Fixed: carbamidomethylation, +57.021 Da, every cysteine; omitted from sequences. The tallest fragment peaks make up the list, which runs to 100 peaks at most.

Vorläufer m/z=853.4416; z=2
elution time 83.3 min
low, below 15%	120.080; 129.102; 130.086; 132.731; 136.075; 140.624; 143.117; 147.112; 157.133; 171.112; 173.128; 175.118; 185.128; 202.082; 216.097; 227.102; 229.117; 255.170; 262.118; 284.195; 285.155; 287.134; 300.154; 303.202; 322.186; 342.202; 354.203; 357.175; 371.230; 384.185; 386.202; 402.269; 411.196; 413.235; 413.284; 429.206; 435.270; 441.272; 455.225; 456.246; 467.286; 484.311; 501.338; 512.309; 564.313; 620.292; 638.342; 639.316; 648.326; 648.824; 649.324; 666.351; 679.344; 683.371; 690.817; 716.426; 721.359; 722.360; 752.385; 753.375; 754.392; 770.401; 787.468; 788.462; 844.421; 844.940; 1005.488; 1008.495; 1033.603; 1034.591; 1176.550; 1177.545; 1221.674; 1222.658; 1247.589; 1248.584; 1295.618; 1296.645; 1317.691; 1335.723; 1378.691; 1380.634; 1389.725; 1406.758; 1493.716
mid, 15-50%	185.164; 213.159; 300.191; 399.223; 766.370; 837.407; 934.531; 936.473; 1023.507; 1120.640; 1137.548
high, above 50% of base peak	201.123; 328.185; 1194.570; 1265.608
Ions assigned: imm F 120.080 | int(VA-CO) 143.117 | int(IA-CO) 157.133 | int(VA) 171.112 | y1 175.118 | int(IA) 185.128 | a2 185.164 | int(NS) 202.082 | b2 213.159 | int(LD) 229.117 | int(DIA) 300.154 | a3 300.191 | y2 322.186 | b3 328.185 | int(LDI) 342.202 | int(DIAG) 357.175 | int(LDIA) 413.235 | y3 435.270 | b4 441.272 | a5 484.311 | b5 512.309 | y4 564.313 | y5 679.344 | b7 683.371 | b8-H2O 752.385 | b8-NH3 753.375 | y6 766.370 | b8 770.401 | y7 837.407 | y8 936.473 | y9-H2O 1005.488 | y9 1023.507 | y10 1137.548 | y11-H2O 1176.550 | y11-NH3 1177.545 | y11 1194.570 | y12-H2O 1247.589 | y12-NH3 1248.584 | y12 1265.608 | y13 1378.691 | y14 1493.716
Rank 1: VLDIAGNSVASDEIFR - 0.99
Monoisotopic mass: 1704.8683 Da; Backbone bonds with an ion: 14 of 15; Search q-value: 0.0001; From protein: Geranylgeranyl transferase type-2 subunit alpha (AXG93_1774s1030, A0A176W1Q8); Position in protein: 650-665; Taxon: Marchantia polymorpha; Residues the ladder does not order: V1-L2
Further peaks fit a co-eluting peptide: SLVANTSVFASQVVGVK [z=2] - y1 147.112 | b2 201.123 | y3 303.202 | b4 371.230 | y4 402.269 | y5 501.338 | y7 716.426 | y8 787.468 | y9 934.531 | y10 1033.603 | y12 1221.674 | y13 1335.723 | y14 1406.758

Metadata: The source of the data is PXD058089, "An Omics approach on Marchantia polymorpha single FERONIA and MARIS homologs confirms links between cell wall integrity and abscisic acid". organism=Marchantia polymorpha. Sample conditions: run type: fraction series; material: thallus with rhizoids; pooled conditions: Tak-1, Tak-2, Mpfer-1, Mpmri-1; extract: strong cation exchange fractionation; fraction: SCX fraction 7. Peptides were produced with trypsin as the protease. Fragment spectra were generated by HCD and measured on Q Exactive Plus.